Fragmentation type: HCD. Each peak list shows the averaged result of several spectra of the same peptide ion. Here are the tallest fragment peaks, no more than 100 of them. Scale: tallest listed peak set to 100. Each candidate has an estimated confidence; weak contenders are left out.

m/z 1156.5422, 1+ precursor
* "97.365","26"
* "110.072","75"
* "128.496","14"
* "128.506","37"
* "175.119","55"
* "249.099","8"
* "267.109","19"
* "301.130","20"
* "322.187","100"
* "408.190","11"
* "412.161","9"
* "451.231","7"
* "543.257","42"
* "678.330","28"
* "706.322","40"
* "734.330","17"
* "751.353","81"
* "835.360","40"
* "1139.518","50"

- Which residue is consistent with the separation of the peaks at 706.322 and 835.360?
  Difference 129.038, in line with glutamate (E) (residue mass 129.043).

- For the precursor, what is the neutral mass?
  1155.535 Da, i.e. (m/z − 1.00728) × 1.

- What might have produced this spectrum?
  * YLEHYEFR [99%]

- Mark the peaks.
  [(110.072, "Imm-H"), (175.119, "y1"), (249.099, "internal EH-18"), (267.109, "internal EH"), (301.130, "internal HY"), (322.187, "y2"), (451.231, "y3"), (543.257, "b4"), (678.330, "a5"), (706.322, "b5"), (734.330, "y5-17"), (751.353, "y5"), (835.360, "b6"), (1139.518, "parent-17")]

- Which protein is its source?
  Aerobic glycerol-3-phosphate dehydrogenase (glpD, P13035), residues 55 to 62.

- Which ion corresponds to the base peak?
  m/z 322.187, ion y2, the last 2 residues (FR), charge 1+.

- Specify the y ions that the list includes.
  y1, y2, y3 and y5.